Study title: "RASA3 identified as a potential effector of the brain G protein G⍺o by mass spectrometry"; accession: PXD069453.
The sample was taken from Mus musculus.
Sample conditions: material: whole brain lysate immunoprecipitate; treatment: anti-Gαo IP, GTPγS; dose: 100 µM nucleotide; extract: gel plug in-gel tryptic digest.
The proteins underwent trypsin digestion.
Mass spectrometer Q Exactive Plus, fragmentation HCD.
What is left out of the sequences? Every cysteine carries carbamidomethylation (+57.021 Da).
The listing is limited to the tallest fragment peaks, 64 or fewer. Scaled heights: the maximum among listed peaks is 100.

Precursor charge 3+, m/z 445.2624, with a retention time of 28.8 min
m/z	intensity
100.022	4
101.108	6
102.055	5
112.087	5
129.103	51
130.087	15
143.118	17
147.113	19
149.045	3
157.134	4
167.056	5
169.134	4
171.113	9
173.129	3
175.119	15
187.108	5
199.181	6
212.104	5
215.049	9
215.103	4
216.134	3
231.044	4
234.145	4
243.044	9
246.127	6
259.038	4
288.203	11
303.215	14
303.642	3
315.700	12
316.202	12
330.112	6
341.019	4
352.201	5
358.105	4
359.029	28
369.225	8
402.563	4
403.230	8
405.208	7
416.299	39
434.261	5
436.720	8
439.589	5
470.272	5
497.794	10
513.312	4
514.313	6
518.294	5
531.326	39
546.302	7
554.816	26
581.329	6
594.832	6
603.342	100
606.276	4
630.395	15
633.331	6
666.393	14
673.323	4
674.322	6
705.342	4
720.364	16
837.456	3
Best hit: KPNATRPVTPPR (confidence 99%)
PTMs: none; Calculated monoisotopic mass: 1332.7626 Da; Precursor mass error: +2.1 ppm; Bond coverage: 7 of 11; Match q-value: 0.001; Source protein: Serine/threonine-protein phosphatase PP1-gamma catalytic subunit (Ppp1cc, P63087); Organism: Mus musculus; Neutral mass: 1332.765 Da; Order taken from the database: A4-R6, P7-V8
Explained peaks:
y1 175.119
y3 369.225
y4 470.272
y6 666.393
y9^2+ 497.794
y10^2+ 554.816
y11^2+ 603.342
y11^3+ 402.563
y3-NH3 352.201
y10-NH3^2+ 546.302
y11-NH3^2+ 594.832
a1 101.108
precursor-NH3^3+ 439.589
imm R-NH3 112.087